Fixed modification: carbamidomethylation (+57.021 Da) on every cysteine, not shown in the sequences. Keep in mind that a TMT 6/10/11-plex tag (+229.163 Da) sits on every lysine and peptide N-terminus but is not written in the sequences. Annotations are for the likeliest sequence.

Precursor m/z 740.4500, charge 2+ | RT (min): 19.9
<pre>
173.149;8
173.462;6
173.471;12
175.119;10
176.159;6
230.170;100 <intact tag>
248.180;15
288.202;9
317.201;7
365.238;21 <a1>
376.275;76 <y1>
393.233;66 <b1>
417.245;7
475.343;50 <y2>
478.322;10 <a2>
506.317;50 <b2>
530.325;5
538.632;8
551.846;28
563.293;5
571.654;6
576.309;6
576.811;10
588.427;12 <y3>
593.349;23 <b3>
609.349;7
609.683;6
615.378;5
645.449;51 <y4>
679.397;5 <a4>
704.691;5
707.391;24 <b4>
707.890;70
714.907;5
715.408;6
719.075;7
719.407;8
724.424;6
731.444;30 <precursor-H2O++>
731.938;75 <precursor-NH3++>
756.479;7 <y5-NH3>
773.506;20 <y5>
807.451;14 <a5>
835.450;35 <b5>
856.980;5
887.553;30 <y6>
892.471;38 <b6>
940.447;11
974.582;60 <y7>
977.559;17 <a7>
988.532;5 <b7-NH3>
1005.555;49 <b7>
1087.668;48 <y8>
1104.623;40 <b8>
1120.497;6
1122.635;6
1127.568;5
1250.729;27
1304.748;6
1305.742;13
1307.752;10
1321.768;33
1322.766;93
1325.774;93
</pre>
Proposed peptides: {"YLSNQGIVK": 0.99}
Theoretical neutral mass: 1478.8863 Da | Protein: Phosphatidate cytidylyltransferase (CTHT_0064720, G0SG19) | Position in protein: 417-425 | Precursor neutral mass: 1478.885 Da

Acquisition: Biological source: Thermochaetoides thermophila. Sample conditions: strain: CGMCC 3.17990; material: mycelium; medium: CCM medium; time: 3 days growth; temperature: 30, 50 and 55 °C mixed in one TMT set; fraction: 3. Proteolysis was carried out with trypsin. The fragmentation method was HCD, and the measurements were made on Q Exactive Plus.